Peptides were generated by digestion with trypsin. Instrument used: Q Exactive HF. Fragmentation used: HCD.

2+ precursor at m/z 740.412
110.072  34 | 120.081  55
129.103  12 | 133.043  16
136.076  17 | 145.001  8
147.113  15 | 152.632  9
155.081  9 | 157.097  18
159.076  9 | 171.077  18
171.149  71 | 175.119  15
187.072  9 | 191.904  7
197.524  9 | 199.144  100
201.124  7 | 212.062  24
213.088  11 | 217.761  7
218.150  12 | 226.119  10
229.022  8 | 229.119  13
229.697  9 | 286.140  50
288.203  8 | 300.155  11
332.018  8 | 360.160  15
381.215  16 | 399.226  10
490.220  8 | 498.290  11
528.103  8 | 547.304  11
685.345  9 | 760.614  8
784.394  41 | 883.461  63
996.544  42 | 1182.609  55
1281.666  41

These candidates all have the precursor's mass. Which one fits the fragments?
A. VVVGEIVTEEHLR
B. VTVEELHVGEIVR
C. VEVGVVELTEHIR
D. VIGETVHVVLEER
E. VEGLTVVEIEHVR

A
Match counts for b and y ions: 7 for A, 2 for B, 4 for C, 2 for D and 4 for E.

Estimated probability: 0.99
Peak annotations: [(175.12, "y1"), (288.20, "y2"), (784.39, "y6"), (883.46, "y7"), (996.54, "y8"), (1182.61, "y10"), (199.14, "b2"), (171.15, "a2"), (129.10, "VG-CO internal"), (157.10, "VG internal"), (159.08, "GE-CO internal"), (187.07, "GE internal"), (201.12, "VT internal"), (286.14, "VGE internal"), (300.16, "GEI internal"), (399.23, "VGEI internal"), (110.07, "H immonium")]